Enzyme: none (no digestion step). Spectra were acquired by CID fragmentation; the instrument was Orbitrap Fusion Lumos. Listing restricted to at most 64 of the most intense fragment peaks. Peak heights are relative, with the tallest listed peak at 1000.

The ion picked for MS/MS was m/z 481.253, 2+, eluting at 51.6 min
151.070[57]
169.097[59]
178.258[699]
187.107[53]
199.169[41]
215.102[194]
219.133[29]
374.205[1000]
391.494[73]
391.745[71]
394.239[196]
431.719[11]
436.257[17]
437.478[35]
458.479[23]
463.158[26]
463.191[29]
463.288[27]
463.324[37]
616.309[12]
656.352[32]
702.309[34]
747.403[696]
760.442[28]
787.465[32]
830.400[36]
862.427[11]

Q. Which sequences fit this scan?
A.
1. VDPENFKL, probability 95%

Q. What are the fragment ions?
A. 374.205 y6^2+ | 747.403 y6 | 215.102 b2 | 187.107 a2 | 830.400 b7 | 702.309 b6 | 616.309 PENFK internal | 862.427 y7 | 431.719 y7^2+

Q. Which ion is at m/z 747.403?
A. It is y6 at m/z 747.403: the last 6 residues (PENFKL), charge 1+.

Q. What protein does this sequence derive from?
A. Hemoglobin subunit gamma-2 (HBG2, P69892), residues 99 to 106 (shared; other genes: 3).